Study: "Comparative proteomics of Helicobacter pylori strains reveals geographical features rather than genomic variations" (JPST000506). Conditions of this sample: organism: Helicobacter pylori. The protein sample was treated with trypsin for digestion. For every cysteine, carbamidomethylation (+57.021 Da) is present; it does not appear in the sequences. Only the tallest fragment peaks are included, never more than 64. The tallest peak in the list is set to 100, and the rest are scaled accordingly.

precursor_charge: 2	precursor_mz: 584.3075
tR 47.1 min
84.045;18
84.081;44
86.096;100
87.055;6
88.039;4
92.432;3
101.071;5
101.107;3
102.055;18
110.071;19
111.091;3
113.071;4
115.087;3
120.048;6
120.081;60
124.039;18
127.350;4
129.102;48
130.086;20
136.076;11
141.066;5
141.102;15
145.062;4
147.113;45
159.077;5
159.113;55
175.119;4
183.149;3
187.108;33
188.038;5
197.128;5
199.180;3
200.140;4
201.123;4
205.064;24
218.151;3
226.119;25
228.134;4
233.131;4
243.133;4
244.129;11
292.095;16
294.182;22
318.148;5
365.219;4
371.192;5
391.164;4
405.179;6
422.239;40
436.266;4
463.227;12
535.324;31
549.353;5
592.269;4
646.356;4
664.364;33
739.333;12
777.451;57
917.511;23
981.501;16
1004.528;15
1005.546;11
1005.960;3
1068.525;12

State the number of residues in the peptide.
Number of residues: 11.

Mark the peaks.
84.045 imm E-H2O, 84.081 imm K-NH3, 86.096 imm L/I, 101.107 imm K, 102.055 imm E, 120.081 imm F, 129.102 y1-H2O, 130.086 y1-NH3, 145.062 int(SG), 147.113 y1, 159.113 a2, 187.108 b2, 205.064 int(GM(ox)), 226.119 b3-H2O, 243.133 int(LE), 244.129 b3, 292.095 int(SGM(ox)), 294.182 y2, 318.148 int(GM(ox)L), 365.219 y3, 371.192 int(EIGA), 391.164 b4, 405.179 int(SGM(ox)L), 422.239 y4, 535.324 y5, 646.356 y6-H2O, 664.364 y6, 777.451 y7, 917.511 y9-CH4SO, 981.501 y9

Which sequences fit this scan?
VSGM(ox)LEIGAFK - high, 99%
Likely also present: KGHLILGEVEQDNGVFESSGGR, 4+, precursor 582.80. Ions: 175.119 y1, 436.266 b4, 463.227 y5, 549.353 b5, 592.269 y6, 739.333 y7